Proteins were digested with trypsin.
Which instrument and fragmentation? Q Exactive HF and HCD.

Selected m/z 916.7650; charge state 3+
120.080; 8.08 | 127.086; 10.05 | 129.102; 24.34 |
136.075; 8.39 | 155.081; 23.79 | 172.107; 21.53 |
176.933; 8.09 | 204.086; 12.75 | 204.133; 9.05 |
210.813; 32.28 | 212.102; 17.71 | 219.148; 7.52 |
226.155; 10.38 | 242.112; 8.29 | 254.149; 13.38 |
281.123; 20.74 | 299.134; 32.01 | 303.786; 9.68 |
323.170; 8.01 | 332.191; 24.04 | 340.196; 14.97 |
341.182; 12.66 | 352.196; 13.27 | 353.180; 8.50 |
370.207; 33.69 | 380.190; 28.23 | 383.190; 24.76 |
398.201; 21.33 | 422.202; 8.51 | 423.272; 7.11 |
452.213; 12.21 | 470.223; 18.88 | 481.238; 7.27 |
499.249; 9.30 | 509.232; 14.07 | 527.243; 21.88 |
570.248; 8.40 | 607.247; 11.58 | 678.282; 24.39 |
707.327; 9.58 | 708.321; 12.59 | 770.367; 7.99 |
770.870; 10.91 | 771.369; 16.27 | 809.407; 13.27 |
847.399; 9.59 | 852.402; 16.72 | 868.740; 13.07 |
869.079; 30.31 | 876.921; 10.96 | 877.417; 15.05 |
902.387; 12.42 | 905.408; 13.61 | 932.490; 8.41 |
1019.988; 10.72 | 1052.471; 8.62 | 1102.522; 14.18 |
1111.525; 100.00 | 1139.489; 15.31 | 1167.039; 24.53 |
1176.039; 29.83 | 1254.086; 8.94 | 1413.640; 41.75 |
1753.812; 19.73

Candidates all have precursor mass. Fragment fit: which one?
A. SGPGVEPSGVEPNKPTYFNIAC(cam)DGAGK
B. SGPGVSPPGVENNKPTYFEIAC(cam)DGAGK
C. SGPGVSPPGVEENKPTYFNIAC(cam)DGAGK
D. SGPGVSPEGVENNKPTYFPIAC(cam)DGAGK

A, i.e. SGPGVEPSGVEPNKPTYFNIAC(cam)DGAGK. Matched b and y ions by option: 17 for A, 9 for B, 14 for C and 10 for D.

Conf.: 0.99
Peaks accounted for: 120.080 [immonium F], 127.086 [int GP-CO], 129.102 [y1-H2O], 136.075 [immonium Y], 155.081 [int GP], 204.133 [y2], 212.102 [int PN], 226.155 [int KP], 242.112 [b3], 254.149 [int PGV], 281.123 [b4-H2O], 299.134 [b4], 332.191 [y4], 340.196 [int PNK], 341.182 [int PSGV], 370.207 [a5], 380.190 [b5-H2O], 383.190 [int PGVE], 398.201 [b5], 470.223 [int PSGVE], 499.249 [a6], 509.232 [b6-H2O], 527.243 [b6], 607.247 [y6], 678.282 [y7], 707.327 [y13^2], 771.369 [y14^2], 876.921 [y16^2], 877.417 [y16^2 iso1], 905.408 [y9], 1052.471 [y10], 1102.522 [y21-H2O^2], 1111.525 [y21^2], 1167.039 [y22-H2O^2], 1176.039 [y22^2], 1254.086 [y24^2], 1413.640 [y13]